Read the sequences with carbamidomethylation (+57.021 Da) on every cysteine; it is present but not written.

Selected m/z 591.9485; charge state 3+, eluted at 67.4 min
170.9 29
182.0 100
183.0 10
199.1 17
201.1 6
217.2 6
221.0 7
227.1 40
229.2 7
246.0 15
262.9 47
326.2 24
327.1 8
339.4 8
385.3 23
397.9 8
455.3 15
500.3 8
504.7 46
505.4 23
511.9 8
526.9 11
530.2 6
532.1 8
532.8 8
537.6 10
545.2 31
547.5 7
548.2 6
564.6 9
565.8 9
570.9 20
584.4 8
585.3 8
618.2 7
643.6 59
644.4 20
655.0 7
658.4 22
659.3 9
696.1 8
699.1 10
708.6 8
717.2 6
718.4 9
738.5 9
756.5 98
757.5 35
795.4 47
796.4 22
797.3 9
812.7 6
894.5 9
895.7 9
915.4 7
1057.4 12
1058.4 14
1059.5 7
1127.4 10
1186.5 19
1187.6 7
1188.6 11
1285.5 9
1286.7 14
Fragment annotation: y3 (385.3); y4 (545.2); y5 (658.4); y6 (795.4); y7 (894.5); y8 (1057.4); y9 (1186.5); y10 (1285.5); y10++ (643.6); y12++ (756.5); y12+++ (504.7); b2 (262.9); b6 (717.2); b6-H2O (699.1); y5 13C (659.3); y6 13C (796.4); y9 13C (1187.6)
Candidate sequences:
1. DM[+15.9949]PEVEYVHLCPIR | 99%
Formula: C77H120N20O24S2
Explained intensity: 43%
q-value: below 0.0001
Protein: Uncharacterized protein (HMPREF0389_00225, D6GRL9)
Protein positions: 166-179
Neutral mass: 1772.824 Da

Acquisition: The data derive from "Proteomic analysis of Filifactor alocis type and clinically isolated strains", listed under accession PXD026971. Sample: Filifactor alocis. Experimental condition: material: cells; medium: fastidious anaerobe agar; time: 3 days; extract: tryptic digest (PreOmics iST). The proteins underwent trypsin digestion. Instrument: Orbitrap Fusion (fragmentation by HCD). MS2 resolution: low (0.5 m/z tolerance).